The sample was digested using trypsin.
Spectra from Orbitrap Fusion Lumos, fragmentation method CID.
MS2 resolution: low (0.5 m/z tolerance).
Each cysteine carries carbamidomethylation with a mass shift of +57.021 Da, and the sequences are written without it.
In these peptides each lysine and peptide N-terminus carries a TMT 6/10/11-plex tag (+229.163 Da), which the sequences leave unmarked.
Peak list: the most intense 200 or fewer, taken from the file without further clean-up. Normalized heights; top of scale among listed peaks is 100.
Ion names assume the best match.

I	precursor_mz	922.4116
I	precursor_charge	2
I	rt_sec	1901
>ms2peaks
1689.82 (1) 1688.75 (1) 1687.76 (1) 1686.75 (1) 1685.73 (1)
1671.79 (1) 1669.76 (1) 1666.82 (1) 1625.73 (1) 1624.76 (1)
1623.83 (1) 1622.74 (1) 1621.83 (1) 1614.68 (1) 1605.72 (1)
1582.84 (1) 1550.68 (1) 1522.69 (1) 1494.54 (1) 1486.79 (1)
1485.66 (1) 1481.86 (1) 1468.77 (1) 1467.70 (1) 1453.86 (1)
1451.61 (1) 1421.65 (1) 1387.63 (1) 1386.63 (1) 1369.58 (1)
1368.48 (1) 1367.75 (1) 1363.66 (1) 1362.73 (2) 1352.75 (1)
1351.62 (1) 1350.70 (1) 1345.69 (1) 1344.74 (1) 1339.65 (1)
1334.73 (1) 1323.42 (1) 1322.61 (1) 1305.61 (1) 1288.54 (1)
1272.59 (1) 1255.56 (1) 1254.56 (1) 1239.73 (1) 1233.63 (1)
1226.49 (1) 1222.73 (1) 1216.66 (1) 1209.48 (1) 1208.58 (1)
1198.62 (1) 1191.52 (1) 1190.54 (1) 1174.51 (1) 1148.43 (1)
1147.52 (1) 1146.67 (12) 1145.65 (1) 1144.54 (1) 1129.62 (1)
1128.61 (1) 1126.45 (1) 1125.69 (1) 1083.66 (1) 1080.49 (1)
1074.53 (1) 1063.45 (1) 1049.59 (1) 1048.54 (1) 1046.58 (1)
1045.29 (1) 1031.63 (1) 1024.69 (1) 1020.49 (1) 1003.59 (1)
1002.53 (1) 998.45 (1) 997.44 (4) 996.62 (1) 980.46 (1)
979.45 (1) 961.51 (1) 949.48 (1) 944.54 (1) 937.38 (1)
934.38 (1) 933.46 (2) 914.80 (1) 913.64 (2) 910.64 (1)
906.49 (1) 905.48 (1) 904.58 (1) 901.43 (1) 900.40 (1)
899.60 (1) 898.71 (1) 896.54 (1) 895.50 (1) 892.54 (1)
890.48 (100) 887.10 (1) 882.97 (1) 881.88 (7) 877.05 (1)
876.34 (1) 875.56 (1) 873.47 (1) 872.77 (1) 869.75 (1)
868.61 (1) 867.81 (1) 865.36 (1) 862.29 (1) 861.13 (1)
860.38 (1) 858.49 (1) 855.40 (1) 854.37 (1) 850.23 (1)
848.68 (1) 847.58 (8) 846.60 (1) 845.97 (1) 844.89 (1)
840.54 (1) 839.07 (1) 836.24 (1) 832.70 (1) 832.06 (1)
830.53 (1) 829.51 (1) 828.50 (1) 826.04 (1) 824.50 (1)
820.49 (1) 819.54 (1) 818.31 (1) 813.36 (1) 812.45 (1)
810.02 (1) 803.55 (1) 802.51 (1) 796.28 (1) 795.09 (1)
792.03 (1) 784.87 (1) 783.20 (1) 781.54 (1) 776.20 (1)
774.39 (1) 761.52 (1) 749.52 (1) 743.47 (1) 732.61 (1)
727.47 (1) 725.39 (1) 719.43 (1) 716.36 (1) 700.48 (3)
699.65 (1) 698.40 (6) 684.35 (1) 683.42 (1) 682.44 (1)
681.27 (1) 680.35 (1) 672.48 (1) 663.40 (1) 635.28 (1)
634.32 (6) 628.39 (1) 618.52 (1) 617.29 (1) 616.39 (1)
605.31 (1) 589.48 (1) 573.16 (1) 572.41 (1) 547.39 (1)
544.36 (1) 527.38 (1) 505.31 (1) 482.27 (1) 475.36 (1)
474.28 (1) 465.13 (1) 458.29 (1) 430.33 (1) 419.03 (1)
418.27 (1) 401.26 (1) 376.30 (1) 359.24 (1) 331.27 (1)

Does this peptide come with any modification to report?
Yes, modified as follows: oxidation on M12.

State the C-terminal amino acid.
It is arginine (R).

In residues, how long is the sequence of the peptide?
Its length is 13 residues.

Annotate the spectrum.
698.40 y5, 997.44 y8 +PSD, 700.48 b4, 847.58 b5 +F, 1146.67 b8 +PSD, 913.64 precursor-H2O++, 848.68 b5 iso1, 998.45 y8 iso1, 1147.52 b8 iso1

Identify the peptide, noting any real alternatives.
1. EVNQFPSDSECM(ox)R | confident, 99%

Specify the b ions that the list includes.
b4, b5 and b8.

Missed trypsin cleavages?
No site was missed.

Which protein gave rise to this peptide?
Ankyrin repeat domain-containing protein 17 (ANKRD17, O75179), residues 1408 to 1420.

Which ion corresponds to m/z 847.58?
m/z 847.58 corresponds to b5, i.e. the first 5 residues (EVNQF), charge 1+.